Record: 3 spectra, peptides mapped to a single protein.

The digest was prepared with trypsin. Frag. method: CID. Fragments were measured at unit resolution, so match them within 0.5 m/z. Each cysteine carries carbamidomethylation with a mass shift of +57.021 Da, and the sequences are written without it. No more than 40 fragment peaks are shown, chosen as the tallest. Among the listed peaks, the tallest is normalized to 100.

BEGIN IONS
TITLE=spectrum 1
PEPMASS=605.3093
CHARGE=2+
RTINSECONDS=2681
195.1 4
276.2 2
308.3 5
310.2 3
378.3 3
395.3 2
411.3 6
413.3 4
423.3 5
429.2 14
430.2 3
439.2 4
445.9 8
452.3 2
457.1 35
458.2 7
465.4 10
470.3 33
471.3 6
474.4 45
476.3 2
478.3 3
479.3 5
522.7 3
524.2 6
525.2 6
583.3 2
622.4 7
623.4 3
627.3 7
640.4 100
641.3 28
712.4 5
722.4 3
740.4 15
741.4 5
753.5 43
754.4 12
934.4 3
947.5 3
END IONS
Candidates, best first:
#1 FDGHIGIGHTR - 0.99
Interpreted peaks: 640.4 y6 | 474.4 y9²⁺ | 753.5 y7 | 457.1 b4 | 470.3 y4 | 641.3 y6 M+1 | 740.4 b7 | 429.2 a4 | 754.4 y7 M+1 | 465.4 y9-H2O²⁺ | 445.9 y8²⁺ | 458.2 b4 M+1 | 627.3 b6 | 622.4 y6-H2O | 471.3 y4 M+1 | 741.4 b7 M+1 | 712.4 a7 | 413.3 y3 | 439.2 b4-H2O | 722.4 b7-H2O | 934.4 b9 | 947.5 y9 | 583.3 y5 | 276.2 y2 | 452.3 y4-H2O | 395.3 y3-H2O

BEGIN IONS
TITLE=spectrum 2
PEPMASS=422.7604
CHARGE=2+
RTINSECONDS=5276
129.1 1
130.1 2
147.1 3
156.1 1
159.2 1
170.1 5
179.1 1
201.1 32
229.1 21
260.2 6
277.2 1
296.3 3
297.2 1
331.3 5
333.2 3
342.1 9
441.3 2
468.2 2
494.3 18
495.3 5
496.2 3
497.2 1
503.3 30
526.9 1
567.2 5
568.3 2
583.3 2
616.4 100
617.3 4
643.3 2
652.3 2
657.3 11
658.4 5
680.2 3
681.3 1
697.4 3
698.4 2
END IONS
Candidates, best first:
#1 DIIVSGLK - 0.95
Interpreted peaks: 616.4 y6 | 201.1 a2 | 503.3 y5 | 229.1 b2 | 342.1 b3 | 260.2 y2 | 617.3 y6 M+1 | 147.1 y1 | 130.1 y1-NH3 | 698.4 b7 | 441.3 b4

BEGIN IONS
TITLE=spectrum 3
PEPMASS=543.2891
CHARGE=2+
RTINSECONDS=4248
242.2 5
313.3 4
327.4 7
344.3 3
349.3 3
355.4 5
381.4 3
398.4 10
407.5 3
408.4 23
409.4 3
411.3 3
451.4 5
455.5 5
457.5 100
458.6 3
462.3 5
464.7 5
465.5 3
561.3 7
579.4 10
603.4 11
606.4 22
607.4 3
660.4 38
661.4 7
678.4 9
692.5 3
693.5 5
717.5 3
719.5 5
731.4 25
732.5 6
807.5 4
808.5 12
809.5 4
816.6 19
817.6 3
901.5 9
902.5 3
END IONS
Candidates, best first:
#1 DGPPLVVGM(ox)GK - 0.90
Interpreted peaks: 457.5 y9²⁺ | 660.4 b7-H2O | 408.4 y4 | 606.4 y6 | 816.6 y8 | 579.4 b6 | 678.4 b7 | 661.4 b7-H2O M+1 | 561.3 b6-H2O | 462.3 b5-H2O | 242.2 a3 | 719.5 y7 | 607.4 y6 M+1 | 817.6 y8 M+1 | 409.4 y4 M+1 | 349.3 b4-H2O | 717.5 b8-H2O

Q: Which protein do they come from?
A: Glutamine--fructose-6-phosphate aminotransferase [isomerizing] (glmS, A0A1Z3N4T2, Bdellovibrio bacteriovorus).

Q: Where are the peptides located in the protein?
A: DIIVSGLK (15-22), FDGHIGIGHTR (63-73), DGPPLVVGMGK (174-184).

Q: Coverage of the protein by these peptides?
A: 5% of the sequence (30 out of 628 residues).